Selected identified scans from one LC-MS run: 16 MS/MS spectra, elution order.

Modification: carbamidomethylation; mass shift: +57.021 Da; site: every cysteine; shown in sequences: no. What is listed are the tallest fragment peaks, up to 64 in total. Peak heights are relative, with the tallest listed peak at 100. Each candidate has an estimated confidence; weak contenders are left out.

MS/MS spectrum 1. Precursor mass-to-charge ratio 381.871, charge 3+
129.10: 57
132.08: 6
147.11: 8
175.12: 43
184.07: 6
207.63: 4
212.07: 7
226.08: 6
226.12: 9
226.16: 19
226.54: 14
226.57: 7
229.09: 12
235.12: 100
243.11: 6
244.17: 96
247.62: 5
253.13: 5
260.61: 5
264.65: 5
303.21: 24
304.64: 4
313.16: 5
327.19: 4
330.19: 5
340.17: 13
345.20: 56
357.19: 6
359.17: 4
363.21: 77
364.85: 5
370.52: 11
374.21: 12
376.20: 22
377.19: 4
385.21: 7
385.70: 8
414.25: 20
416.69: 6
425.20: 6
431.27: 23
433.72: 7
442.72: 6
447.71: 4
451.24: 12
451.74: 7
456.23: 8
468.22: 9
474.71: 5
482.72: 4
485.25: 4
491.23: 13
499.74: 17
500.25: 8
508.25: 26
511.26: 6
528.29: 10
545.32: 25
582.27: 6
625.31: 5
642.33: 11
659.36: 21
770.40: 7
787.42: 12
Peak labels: 175.12 [y1]; 508.25 [y8²⁺]; 545.32 [y4]; 303.21 [y2]; 431.27 [y3]; 376.20 [precursor-NH3³⁺]; 659.36 [y5]; 414.25 [y3-NH3]; 499.74 [y8-NH3²⁺]; 787.42 [y6]; 642.33 [y5-NH3]; 528.29 [y4-NH3]; 468.22 [b4-NH3]; 226.12 [b2-NH3]; 385.70 [y6-NH3²⁺]; 770.40 [y6-NH3]; 582.27 [b5-NH3]; 442.72 [y7-NH3²⁺]; 357.19 [b3]; 264.65 [y4-NH3²⁺]; 330.19 [y5²⁺]; 207.63 [y3-NH3²⁺]; 485.25 [b4]
Leading candidate: KNNQNNQKR
How sure: very high, 99%
Bond coverage: 7 of 8
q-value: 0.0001

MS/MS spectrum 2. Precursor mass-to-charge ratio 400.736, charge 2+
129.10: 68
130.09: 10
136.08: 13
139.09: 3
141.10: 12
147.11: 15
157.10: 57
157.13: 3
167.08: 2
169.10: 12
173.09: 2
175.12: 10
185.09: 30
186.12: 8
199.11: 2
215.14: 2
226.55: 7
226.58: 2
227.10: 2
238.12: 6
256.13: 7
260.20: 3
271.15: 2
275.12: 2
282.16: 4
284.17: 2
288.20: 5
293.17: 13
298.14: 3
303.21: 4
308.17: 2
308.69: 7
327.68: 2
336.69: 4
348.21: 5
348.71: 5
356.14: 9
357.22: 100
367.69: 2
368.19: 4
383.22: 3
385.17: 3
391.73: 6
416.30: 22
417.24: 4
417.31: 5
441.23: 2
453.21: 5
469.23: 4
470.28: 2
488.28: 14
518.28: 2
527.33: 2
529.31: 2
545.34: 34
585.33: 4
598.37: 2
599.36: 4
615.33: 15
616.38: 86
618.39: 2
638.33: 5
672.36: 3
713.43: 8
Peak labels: 357.22 [y6²⁺]; 616.38 [y5]; 129.10 [y1-H2O]; 157.10 [a2]; 545.34 [y4]; 185.09 [b2]; 416.30 [y3]; 147.11 [y1]; 141.10 [internal PA-CO]; 169.10 [internal PA]; 130.09 [y1-NH3]; 713.43 [y6]; 308.69 [y5²⁺]; 256.13 [b3]; 238.12 [b3-H2O]; 391.73 [precursor-H2O²⁺]; 348.21 [y6-H2O²⁺]; 303.21 [y2]; 599.36 [y5-NH3]; 385.17 [b4]; 298.14 [internal PAE]; 327.68 [b6²⁺]; 527.33 [y4-H2O]; 470.28 [internal AEIR]; 598.37 [y5-H2O]; 167.08 [b2-H2O]
Leading candidate: SPAEIRK
How sure: very high, 99%
Bond coverage: 6 of 6
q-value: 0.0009

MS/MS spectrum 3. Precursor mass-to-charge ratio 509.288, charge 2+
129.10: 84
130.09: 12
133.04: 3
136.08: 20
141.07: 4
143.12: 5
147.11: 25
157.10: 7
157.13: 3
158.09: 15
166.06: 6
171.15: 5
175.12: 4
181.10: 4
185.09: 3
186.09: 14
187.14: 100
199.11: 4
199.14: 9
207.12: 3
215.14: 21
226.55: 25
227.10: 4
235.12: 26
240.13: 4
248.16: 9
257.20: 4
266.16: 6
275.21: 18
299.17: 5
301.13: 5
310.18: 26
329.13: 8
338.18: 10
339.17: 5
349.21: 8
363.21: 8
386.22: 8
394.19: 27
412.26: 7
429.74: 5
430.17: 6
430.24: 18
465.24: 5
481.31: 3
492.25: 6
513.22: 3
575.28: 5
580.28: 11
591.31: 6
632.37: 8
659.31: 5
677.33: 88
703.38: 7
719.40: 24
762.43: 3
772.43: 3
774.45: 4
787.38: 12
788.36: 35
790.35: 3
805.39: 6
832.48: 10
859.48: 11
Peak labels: 129.10 [y1-H2O]; 147.11 [y1]; 719.40 [y6]; 158.09 [a2]; 186.09 [b2]; 130.09 [y1-NH3]; 832.48 [y7]; 632.37 [y5]; 299.17 [b3]
Leading candidate: NAISTVERK
How sure: high, 90%
Bond coverage: 4 of 8
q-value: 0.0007
Looks chimeric with: TLQPACTTK, charge 2, m/z 510.26; its peaks: 215.14 [b2]; 248.16 [y2]; 349.21 [y3]; 580.28 [y5]; 677.33 [y6]; 805.39 [y7]

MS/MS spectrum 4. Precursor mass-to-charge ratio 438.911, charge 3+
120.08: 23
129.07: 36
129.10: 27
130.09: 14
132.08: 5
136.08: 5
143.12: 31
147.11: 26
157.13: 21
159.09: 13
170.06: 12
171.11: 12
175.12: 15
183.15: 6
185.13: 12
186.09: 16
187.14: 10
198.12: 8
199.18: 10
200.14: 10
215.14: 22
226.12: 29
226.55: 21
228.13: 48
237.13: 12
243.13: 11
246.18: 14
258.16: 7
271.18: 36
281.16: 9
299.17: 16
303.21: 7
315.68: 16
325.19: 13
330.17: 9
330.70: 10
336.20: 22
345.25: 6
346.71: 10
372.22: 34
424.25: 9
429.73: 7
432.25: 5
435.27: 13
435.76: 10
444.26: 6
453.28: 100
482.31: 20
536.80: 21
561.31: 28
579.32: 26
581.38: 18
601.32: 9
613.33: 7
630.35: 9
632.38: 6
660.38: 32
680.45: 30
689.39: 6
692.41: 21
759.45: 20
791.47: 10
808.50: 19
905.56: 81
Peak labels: 372.22 [y6²⁺]; 215.14 [a2]; 536.80 [y9²⁺]; 315.68 [y5²⁺]; 175.12 [y1]; 243.13 [b2]; 601.32 [y10²⁺]; 630.35 [y5]; 613.33 [y5-NH3]; 429.73 [y7²⁺]
Leading candidate: LETLDIPAMRR
How sure: high, 90%
Bond coverage: 6 of 10
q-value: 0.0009
Looks chimeric with: AGGIIPQVVHVVK, charge 3, m/z 439.61; its peaks: 129.07 [b2]; 147.11 [y1]; 186.09 [b3]; 246.18 [y2]; 299.17 [b4]; 345.25 [y3]; 482.31 [y4]; 581.38 [y5]; 680.45 [y6]; 808.50 [y7]; 905.56 [y8]

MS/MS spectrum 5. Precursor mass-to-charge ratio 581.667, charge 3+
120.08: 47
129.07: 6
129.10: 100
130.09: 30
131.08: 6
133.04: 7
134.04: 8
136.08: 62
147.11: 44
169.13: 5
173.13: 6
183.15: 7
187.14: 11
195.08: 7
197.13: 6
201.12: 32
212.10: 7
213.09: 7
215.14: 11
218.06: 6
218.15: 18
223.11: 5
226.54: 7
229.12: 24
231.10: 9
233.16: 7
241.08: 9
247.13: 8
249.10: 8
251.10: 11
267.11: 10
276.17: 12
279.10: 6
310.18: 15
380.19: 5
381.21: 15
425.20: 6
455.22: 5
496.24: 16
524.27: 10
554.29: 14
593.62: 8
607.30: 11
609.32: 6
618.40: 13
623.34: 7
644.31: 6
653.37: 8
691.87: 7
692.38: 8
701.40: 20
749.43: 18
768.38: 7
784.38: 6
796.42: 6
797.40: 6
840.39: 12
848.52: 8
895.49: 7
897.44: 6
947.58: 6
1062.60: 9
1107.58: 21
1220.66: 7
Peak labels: 129.10 [y1-H2O]; 147.11 [y1]; 201.12 [a2]; 130.09 [y1-NH3]; 229.12 [b2]; 1107.58 [b10-H2O]; 701.40 [y12²⁺]; 749.43 [y6]; 554.29 [b10-H2O²⁺]; 618.40 [y5]; 1062.60 [y9]; 692.38 [y12-H2O²⁺]; 895.49 [b8]; 796.42 [b7]; 947.58 [y8]; 455.22 [internal PNKD]
Leading candidate: DLIPNKDVVMTLTRK
How sure: very high, 99%
Bond coverage: 8 of 14
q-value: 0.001

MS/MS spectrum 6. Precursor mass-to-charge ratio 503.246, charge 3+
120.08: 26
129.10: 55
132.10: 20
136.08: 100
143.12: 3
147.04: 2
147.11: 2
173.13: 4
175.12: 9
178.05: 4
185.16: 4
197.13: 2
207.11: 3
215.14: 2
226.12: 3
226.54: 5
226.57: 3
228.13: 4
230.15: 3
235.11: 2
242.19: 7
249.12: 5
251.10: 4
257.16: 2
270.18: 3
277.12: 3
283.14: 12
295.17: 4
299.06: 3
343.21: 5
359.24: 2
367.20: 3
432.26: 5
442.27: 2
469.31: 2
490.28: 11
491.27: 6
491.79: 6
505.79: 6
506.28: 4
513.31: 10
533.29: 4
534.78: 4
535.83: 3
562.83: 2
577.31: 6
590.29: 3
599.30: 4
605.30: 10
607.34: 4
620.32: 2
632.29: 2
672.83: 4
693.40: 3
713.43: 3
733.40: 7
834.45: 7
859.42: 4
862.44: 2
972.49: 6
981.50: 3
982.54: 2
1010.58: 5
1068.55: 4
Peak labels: 136.08 [immonium Y]; 120.08 [immonium F]; 283.14 [a2]; 490.28 [y4]; 605.30 [y5]; 175.12 [y1]; 834.45 [y7]; 733.40 [y6]; 343.21 [y3]; 249.12 [internal FT]; 599.30 [y10²⁺]; 534.78 [y9²⁺]; 672.83 [y11²⁺]; 1068.55 [y9]; 277.12 [internal FE]; 590.29 [y10-H2O²⁺]; 981.50 [y8]; 367.20 [y6²⁺]; 207.11 [internal SF-CO]; 230.15 [internal TK]; 235.11 [internal SF]
Leading candidate: YFESFTKDFPAR
How sure: very high, 99%
Bond coverage: 10 of 11
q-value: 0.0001

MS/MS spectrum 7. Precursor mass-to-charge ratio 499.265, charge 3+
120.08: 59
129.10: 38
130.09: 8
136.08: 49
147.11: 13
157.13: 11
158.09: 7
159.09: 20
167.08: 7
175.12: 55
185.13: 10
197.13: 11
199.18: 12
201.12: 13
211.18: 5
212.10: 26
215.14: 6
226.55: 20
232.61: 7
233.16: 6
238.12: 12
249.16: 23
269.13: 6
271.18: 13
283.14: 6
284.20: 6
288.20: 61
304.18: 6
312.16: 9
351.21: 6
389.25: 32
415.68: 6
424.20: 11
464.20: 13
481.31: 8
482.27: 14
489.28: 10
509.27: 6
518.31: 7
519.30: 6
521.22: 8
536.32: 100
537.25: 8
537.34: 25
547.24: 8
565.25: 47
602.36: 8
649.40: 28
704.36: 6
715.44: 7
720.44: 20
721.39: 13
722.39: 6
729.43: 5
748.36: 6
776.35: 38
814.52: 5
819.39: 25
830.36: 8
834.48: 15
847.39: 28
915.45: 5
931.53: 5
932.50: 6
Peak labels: 536.32 [y4]; 288.20 [y2]; 120.08 [immonium F]; 175.12 [y1]; 565.25 [b4]; 776.35 [b6]; 389.25 [y3]; 847.39 [b7]; 649.40 [y5]; 212.10 [internal PN]; 819.39 [a7]; 720.44 [y6]; 834.48 [y7]; 464.20 [b3]; 271.18 [y2-NH3]; 197.13 [internal TL-H2O]; 424.20 [b7²⁺]; 830.36 [b7-NH3]; 547.24 [b4-H2O]; 158.09 [y1-NH3]; 232.61 [b3²⁺]; 518.31 [y4-H2O]; 415.68 [b7-NH3²⁺]; 215.14 [internal TL]; 283.14 [internal PNA]; 304.18 [b2]; 931.53 [y8]
Leading candidate: RFCTPNALFTLR
How sure: very high, 99%
Bond coverage: 10 of 11
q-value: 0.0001
Looks chimeric with: IAVLLGGISR, charge 2, m/z 499.82; its peaks: 185.13 [b2]; 284.20 [b3]; 489.28 [y5]; 602.36 [y6]; 715.44 [y7]; 814.52 [y8]

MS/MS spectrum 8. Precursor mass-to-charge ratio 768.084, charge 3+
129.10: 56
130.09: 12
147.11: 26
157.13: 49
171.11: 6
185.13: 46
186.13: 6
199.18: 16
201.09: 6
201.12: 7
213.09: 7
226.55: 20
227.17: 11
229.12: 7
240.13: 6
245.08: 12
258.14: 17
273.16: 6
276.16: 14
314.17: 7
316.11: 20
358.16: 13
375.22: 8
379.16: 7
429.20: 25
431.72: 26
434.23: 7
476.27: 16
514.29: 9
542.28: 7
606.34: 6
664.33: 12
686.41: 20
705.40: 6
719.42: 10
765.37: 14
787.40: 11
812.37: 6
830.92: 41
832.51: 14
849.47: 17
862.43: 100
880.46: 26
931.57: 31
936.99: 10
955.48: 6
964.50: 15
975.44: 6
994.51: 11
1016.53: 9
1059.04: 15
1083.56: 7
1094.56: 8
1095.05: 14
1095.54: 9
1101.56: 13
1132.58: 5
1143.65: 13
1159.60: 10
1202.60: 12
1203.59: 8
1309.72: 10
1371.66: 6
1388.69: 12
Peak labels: 862.43 [y8]; 931.57 [b9]; 431.72 [y8²⁺]; 199.18 [a2]; 765.37 [y7]; 832.51 [b8]; 1143.65 [b11]; 664.33 [y6]; 994.51 [y19-NH3²⁺]; 227.17 [b2]; 719.42 [b7]; 1159.60 [y11]; 1309.72 [b13-H2O]; 434.23 [y4]; 1371.66 [y13]
Leading candidate: ILAANVHIVPDPSIPTTETGTR
How sure: high, 90%
Bond coverage: 9 of 21
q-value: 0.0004
Looks chimeric with: LAEDLVSGKWTHDYPITVEK, charge 3, m/z 767.73; its peaks: 147.11 [y1]; 185.13 [b2]; 276.16 [y2]; 314.17 [b3]; 375.22 [y3]; 429.20 [b4]; 476.27 [y4]; 542.28 [b5]; 686.41 [y6]; 849.47 [y7]; 964.50 [y8]; 1101.56 [y9]; 1202.60 [y10]; 1388.69 [y11]

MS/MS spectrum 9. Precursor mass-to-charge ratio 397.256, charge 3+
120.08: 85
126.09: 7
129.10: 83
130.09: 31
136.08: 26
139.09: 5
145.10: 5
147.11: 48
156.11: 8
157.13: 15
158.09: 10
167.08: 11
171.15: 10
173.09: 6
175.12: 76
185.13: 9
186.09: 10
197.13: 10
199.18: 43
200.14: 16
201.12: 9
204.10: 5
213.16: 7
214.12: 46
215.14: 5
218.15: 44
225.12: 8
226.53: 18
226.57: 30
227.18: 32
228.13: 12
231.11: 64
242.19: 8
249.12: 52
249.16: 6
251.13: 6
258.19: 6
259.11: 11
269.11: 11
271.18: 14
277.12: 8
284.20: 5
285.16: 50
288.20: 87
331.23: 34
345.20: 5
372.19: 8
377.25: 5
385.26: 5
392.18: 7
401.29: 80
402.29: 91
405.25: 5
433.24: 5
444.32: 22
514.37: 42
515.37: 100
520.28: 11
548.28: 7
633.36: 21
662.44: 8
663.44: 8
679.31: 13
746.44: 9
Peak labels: 129.10 [y1-H2O]; 147.11 [y1]; 218.15 [y2]; 331.23 [y3]; 130.09 [y1-NH3]; 136.08 [immonium Y]; 444.32 [y4]; 633.36 [b5]; 200.14 [y2-H2O]; 201.12 [y2-NH3]; 746.44 [b6]; 242.19 [b2]; 377.25 [a3]; 405.25 [b3]
Leading candidate: IKYLDIILAK
How sure: very high, 99%
Bond coverage: 7 of 9
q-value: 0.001

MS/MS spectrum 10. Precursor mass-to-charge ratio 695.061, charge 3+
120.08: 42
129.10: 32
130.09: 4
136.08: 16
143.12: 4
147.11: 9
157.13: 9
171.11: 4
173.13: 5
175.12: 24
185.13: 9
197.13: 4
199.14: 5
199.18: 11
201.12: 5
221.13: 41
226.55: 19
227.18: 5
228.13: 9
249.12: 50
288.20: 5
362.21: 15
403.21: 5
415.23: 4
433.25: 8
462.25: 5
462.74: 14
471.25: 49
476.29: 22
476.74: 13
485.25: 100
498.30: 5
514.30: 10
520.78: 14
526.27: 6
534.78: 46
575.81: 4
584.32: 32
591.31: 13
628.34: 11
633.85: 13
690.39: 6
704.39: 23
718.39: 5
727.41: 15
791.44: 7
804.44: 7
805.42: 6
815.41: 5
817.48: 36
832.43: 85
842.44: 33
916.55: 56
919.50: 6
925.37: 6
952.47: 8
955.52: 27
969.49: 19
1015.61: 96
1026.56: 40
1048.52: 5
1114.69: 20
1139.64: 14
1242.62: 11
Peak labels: 485.25 [b8²⁺]; 1015.61 [y9]; 832.43 [b7]; 916.55 [y8]; 534.78 [b9²⁺]; 817.48 [y7]; 584.32 [b10²⁺]; 955.52 [y17-NH3²⁺]; 175.12 [y1]; 704.39 [y6]; 476.29 [y4]; 1114.69 [y10]; 969.49 [b8]; 136.08 [immonium Y]; 591.31 [y5]; 476.74 [b8-NH3²⁺]; 633.85 [b11²⁺]; 199.18 [internal LL-CO]; 952.47 [b8-NH3]; 804.44 [a7]; 526.27 [b9-NH3²⁺]; 690.39 [b12²⁺]; 173.13 [internal SL-CO]; 718.39 [b6]; 227.18 [internal LL]; 201.12 [internal SL]; 199.14 [internal VV]; 815.41 [b7-NH3]; 498.30 [b4]; 575.81 [b10-NH3²⁺]
Leading candidate: RLVEYGNHVVVLLDSLTR
How sure: very high, 99%
Bond coverage: 11 of 17
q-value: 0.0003
Looks chimeric with: TFIAIDVNPEIR, charge 2, m/z 694.38; its peaks: 249.12 [b2]; 288.20 [y2]; 362.21 [b3]; 433.25 [b4]; 514.30 [y4]; 628.34 [y5]; 727.41 [y6]; 842.44 [y7]; 1026.56 [y9]; 1139.64 [y10]

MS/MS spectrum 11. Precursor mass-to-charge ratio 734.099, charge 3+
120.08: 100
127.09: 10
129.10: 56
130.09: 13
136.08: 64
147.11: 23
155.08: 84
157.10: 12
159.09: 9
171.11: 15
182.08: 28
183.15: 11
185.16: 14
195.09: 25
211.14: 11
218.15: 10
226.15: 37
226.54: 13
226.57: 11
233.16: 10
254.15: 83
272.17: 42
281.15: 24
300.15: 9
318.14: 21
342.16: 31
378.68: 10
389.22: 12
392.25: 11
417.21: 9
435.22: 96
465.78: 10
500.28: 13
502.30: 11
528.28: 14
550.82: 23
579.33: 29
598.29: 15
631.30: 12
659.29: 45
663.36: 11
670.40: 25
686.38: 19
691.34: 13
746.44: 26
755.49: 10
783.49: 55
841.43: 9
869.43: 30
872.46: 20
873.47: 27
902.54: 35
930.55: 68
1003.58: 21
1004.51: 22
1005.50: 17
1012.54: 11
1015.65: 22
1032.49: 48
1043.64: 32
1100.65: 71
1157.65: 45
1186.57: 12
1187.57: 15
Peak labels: 120.08 [immonium F]; 1100.65 [b10]; 930.55 [b8]; 129.10 [y1-H2O]; 783.49 [b7]; 1157.65 [y12]; 1043.64 [b9]; 579.33 [y12²⁺]; 746.44 [y7]; 670.40 [b6]; 147.11 [y1]; 550.82 [y11²⁺]; 1003.58 [y10]; 130.09 [y1-NH3]; 392.25 [b7²⁺]; 502.30 [y10²⁺]; 218.15 [y2]; 755.49 [a7]; 465.78 [b8²⁺]
Leading candidate: RPLGVFLFLGPTGVGKTELAK
How sure: very high, 99%
Bond coverage: 9 of 20
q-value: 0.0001
Looks chimeric with: IGEFM(ox)WSVVEPR, charge 2, m/z 733.36; its peaks: 171.11 [b2]; 272.17 [y2]; 300.15 [b3]; 500.28 [y4]; 686.38 [y6]; 872.46 [y7]

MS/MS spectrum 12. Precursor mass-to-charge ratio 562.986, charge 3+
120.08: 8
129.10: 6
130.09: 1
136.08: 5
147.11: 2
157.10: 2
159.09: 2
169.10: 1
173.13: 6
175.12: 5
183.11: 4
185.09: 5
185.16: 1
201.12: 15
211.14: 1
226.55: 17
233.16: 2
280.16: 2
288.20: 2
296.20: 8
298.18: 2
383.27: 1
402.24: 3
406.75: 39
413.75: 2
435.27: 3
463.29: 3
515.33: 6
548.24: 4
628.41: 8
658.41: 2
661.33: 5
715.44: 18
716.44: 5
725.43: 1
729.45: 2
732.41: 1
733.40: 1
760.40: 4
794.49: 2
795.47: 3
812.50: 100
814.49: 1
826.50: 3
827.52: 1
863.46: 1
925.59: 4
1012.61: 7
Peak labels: 120.08 [immonium F]; 129.10 [y1-H2O]; 661.33 [b5]; 548.24 [b4]; 760.40 [b6]; 826.50 [y8]; 413.75 [y8²⁺]; 729.45 [y7]; 658.41 [y6]; 147.11 [y1]; 130.09 [y1-NH3]; 732.41 [a6]
Leading candidate: ERFDLVTPAGLDLLK
How sure: high, 90%
Bond coverage: 7 of 14
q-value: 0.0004
Looks chimeric with: ISIPSLINLR, charge 2, m/z 563.35; its peaks: 175.12 [y1]; 201.12 [b2]; 288.20 [y2]; 402.24 [y3]; 515.33 [y4]; 628.41 [y5]; 715.44 [y6]; 812.50 [y7]; 925.59 [y8]; 1012.61 [y9]

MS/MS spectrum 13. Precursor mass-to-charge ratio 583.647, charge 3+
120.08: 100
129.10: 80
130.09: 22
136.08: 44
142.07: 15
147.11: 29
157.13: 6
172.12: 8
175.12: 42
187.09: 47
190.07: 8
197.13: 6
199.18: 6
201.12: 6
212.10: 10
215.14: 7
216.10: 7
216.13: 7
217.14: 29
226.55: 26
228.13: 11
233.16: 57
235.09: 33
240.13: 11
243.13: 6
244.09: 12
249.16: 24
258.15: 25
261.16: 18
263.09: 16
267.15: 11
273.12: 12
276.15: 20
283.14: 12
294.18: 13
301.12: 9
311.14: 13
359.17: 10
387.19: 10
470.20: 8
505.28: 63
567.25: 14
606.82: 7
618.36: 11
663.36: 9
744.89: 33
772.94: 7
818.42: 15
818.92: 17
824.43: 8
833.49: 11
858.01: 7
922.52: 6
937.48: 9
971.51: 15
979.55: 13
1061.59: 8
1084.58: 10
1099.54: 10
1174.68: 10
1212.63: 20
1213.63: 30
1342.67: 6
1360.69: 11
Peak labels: 120.08 [immonium F]; 129.10 [y1-H2O]; 233.16 [a2]; 136.08 [immonium Y]; 744.89 [y11²⁺]; 1213.63 [b9-H2O]; 147.11 [y1]; 258.15 [y2-H2O]; 130.09 [y1-NH3]; 1212.63 [y9]; 276.15 [y2]; 261.16 [b2]; 818.92 [y12²⁺ isotope]; 818.42 [y12²⁺]; 1099.54 [y8]; 1084.58 [b8]; 387.19 [y3-H2O]; 663.36 [y10²⁺]; 606.82 [y9²⁺]
Leading candidate: IFYILYRDFLEEK
How sure: very high, 99%
Bond coverage: 8 of 12
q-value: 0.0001

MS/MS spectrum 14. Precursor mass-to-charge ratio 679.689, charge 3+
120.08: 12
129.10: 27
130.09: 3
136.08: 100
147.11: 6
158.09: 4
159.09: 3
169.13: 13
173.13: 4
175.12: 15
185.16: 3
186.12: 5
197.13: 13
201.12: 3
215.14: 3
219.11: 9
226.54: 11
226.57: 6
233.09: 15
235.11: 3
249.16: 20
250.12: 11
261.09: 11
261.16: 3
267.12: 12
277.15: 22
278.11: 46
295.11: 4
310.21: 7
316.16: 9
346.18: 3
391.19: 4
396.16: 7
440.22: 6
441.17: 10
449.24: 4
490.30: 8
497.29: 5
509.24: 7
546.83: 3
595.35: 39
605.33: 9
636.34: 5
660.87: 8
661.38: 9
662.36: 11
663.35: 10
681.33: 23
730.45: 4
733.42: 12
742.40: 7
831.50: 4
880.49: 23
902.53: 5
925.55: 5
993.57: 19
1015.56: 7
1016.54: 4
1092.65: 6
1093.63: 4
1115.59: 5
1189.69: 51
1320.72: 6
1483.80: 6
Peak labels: 136.08 [immonium Y]; 1189.69 [y10]; 278.11 [b2]; 595.35 [y10²⁺]; 880.49 [y7]; 277.15 [internal YI]; 249.16 [internal YI-CO]; 993.57 [y8]; 175.12 [y1]; 197.13 [internal PV]; 169.13 [internal PV-CO]; 120.08 [immonium F]; 267.12 [internal YM-CO]; 733.42 [y6]; 261.09 [b2-NH3]; 250.12 [a2]; 441.17 [b3]; 605.33 [y5]; 660.87 [y11²⁺]; 490.30 [y4]; 742.40 [y12²⁺]; 310.21 [internal PVL]; 440.22 [internal YIY]; 1483.80 [y12]; 186.12 [y3-H2O²⁺]; 497.29 [y8²⁺]; 158.09 [y1-NH3]; 295.11 [internal YM]; 215.14 [internal TI]; 546.83 [y9²⁺]; 261.16 [internal LF]
Leading candidate: YNYIYMPVLFKDTITR
How sure: very high, 99%
Bond coverage: 12 of 15
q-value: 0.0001

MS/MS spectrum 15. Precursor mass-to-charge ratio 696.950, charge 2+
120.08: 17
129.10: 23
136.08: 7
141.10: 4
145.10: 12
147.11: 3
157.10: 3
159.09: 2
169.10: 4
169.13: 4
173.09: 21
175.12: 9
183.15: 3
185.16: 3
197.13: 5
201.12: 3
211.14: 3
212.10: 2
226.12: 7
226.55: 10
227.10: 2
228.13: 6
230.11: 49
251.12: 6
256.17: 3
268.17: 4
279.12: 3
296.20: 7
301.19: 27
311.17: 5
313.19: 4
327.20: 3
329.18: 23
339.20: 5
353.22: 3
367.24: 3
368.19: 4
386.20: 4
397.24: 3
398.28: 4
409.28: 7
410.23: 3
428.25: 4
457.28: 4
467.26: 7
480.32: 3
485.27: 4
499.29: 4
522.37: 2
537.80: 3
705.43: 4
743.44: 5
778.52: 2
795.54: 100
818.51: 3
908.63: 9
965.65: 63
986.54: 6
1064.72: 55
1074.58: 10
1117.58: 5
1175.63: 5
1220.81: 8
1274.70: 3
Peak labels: 795.54 [y7]; 965.65 [y9]; 1064.72 [y10]; 230.11 [b3]; 301.19 [a4]; 329.18 [b4]; 129.10 [internal GV-CO]; 173.09 [b2]; 145.10 [a2]; 908.63 [y8]; 175.12 [y1]; 1220.81 [y12]; 467.26 [b6-H2O]; 296.20 [internal PVV]; 409.28 [internal IPVV]; 228.13 [internal AGV]; 197.13 [internal PV]; 311.17 [b4-H2O]; 313.19 [internal GVVG]; 485.27 [b6]; 169.13 [internal PV-CO]; 428.25 [b5]; 457.28 [a6]; 268.17 [internal GIP]; 157.10 [internal GV]; 183.15 [internal IP-CO]; 327.20 [internal AGVV]; 211.14 [internal IP]; 367.24 [internal VGIP]; 256.17 [internal GVV]; 522.37 [internal PVVLI]; 778.52 [y7-NH3]; 212.10 [b3-H2O]
Leading candidate: TAGVVGIPVVLIVR
How sure: very high, 99%
Bond coverage: 7 of 13
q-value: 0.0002

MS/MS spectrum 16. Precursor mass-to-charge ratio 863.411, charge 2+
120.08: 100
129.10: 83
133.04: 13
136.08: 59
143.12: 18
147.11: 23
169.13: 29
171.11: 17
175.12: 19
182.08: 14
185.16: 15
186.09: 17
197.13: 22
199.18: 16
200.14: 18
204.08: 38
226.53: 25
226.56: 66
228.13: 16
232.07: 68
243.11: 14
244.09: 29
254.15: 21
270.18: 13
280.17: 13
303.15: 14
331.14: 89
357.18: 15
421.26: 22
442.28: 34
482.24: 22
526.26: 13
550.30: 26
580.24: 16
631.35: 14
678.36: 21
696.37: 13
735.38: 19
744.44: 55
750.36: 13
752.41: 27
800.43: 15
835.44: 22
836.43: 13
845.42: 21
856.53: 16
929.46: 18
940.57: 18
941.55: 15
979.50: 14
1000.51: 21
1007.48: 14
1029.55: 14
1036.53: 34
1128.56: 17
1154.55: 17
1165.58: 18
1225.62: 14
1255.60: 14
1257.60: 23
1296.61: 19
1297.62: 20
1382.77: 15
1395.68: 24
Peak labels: 120.08 [immonium F]; 331.14 [b3]; 129.10 [y1-H2O]; 232.07 [b2]; 204.08 [a2]; 1036.53 [y9]; 1395.68 [y12]; 147.11 [y1]; 482.24 [y4]; 678.36 [y6-H2O]; 1297.62 [y11 isotope]; 1296.61 [y11]; 1165.58 [y10]; 303.15 [a3]; 979.50 [y8]; 133.04 [a1]; 270.18 [internal AVV]; 696.37 [y6]
Leading candidate: CAVVMEGPWTIGFMK
How sure: very high, 99%
Bond coverage: 9 of 14
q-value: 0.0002

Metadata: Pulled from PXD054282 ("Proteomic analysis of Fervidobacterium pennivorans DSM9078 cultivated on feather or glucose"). Material from Fervidobacterium pennivorans DSM 9078 was analysed. The sample: strain: DSM 9078; genome: CP003260. Digestion protease: trypsin. The instrument was Orbitrap Exploris 480.